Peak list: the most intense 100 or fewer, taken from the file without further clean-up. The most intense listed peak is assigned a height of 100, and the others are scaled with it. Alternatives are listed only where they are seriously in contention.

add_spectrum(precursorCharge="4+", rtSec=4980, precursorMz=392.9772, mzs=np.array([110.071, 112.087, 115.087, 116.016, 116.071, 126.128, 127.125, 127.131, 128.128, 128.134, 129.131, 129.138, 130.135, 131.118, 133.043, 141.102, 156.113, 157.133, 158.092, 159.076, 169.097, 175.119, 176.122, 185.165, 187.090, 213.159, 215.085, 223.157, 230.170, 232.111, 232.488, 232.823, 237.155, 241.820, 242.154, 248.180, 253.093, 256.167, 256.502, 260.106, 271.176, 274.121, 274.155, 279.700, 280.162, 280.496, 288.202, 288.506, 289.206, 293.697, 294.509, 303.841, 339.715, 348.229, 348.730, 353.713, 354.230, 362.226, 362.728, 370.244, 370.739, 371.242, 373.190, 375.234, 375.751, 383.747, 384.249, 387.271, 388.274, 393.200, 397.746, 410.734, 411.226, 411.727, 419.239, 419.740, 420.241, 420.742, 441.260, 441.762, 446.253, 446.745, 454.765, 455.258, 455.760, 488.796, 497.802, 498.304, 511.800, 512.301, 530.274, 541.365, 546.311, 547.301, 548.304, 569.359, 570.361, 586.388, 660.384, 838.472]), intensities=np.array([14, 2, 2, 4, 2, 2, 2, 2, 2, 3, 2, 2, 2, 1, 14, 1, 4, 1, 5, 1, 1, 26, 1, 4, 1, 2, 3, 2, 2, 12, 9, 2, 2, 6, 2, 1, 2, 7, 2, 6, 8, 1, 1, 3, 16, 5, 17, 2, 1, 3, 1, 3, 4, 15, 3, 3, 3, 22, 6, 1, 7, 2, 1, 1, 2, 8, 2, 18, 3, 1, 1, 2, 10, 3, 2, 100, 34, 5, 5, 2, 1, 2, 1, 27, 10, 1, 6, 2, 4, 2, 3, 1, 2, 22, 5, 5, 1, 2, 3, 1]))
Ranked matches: {"[TMT6plex]-RSLHDALC[Carbamidomethyl]VIR": 0.60, "[TMT6plex]-RSIHDALC[Carbamidomethyl]VIR": 0.35}
Neutral mass: 1567.880 Da
Fragment assignments, taking the likeliest candidate: 175.12 = y1 +R | 288.20 = y2 +I | 387.27 = y3 +V | 547.30 = y4 +C[Carbamidomethyl] | 274.16 = y4^2 | 660.38 = y5 +L | 237.16 = b2^2 +[TMT6plex]-RS | 586.39 = b3 +L | 293.70 = b3^2 | 362.23 = b4^2 +H | 241.82 = b4^3 | 838.47 = b5 +D | 419.74 = b5^2 | 280.16 = b5^3 | 455.26 = b6^2 +A | 303.84 = b6^3 | 511.80 = b7^2 +L | 158.09 = y1-NH3 | 271.18 = y2-NH3 | 370.24 = y3-NH3 | 530.27 = y4-NH3 | 569.36 = b3-NH3 | 353.71 = b4-NH3^2 | 410.73 = b5-H2O^2 | 411.23 = b5-NH3^2 | 446.25 = b6-H2O^2 | 446.75 = b6-NH3^2 | 185.17 = internal-VI-CO | 213.16 = internal-VI | 232.11 = internal-C[Carbamidomethyl]V-CO | 253.09 = internal-HD | 260.11 = internal-C[Carbamidomethyl]V | 274.12 = internal-LC[Carbamidomethyl] | 373.19 = internal-LC[Carbamidomethyl]V | 110.07 = immonium H | 112.09 = immonium R-NH3 | 133.04 = immonium C(cam) | 230.17 = whole tag | 126.13 = reporter ion | 127.13 = reporter ion | 127.13 = reporter ion | 128.13 = reporter ion | 128.13 = reporter ion | 129.13 = reporter ion | 129.14 = reporter ion | 130.14 = reporter ion | 176.12 = y1 13C | 242.15 = b4^3 13C | 280.50 = b5^3 13C | 289.21 = y2 13C | 362.73 = b4^2 13C | 388.27 = y3 13C | 411.73 = b5-NH3^2 13C | 420.24 = b5^2 13C | 420.74 = b5^2 13C2 | 455.76 = b6^2 13C | 512.30 = b7^2 13C | 548.30 = y4 13C | 570.36 = b3-NH3 13C

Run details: The sample analysed here came from Mus musculus. Peptides were generated by digestion with trypsin. Fragmentation: HCD; instrument: Q Exactive.